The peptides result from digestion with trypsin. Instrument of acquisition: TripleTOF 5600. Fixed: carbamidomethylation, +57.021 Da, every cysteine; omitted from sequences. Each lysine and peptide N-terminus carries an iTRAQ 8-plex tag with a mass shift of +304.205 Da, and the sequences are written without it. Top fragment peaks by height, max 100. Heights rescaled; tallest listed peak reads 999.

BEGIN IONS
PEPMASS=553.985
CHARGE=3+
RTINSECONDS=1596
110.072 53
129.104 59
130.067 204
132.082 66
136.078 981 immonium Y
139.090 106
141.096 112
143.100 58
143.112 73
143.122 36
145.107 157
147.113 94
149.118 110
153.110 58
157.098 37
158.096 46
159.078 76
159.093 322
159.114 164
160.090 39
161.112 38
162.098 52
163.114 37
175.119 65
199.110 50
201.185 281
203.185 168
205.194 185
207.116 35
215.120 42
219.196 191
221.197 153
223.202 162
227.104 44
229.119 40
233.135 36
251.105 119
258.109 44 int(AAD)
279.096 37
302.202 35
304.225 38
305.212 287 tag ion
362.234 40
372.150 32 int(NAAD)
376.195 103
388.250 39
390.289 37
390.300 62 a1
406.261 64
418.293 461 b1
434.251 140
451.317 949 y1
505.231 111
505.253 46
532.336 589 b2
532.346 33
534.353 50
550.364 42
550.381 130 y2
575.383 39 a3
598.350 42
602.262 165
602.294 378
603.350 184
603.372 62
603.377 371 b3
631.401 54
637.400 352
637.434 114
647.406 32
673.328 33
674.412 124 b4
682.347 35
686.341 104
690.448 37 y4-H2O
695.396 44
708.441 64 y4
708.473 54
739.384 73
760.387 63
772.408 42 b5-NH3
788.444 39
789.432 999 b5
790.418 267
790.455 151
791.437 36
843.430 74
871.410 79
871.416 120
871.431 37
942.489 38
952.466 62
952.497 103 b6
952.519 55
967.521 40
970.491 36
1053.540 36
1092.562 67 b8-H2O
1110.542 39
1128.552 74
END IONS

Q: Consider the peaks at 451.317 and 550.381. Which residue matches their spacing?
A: They sit 99.064 apart, and that matches valine (V) (residue mass 99.068).

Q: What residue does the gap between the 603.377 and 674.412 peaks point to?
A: It works out to 71.035, which fits alanine (A) (residue mass 71.037).

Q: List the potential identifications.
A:
* INAADYASVK: very strong, 99%

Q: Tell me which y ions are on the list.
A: y1, y2 and y4.

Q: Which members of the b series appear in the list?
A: b1, b2, b3, b4, b5 and b6.

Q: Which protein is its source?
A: Putative protein-lysine deacylase ABHD14B (ABHD14B, A0ABI8A1N4), residues 142 to 151.

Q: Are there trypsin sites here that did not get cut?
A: No missed cleavages.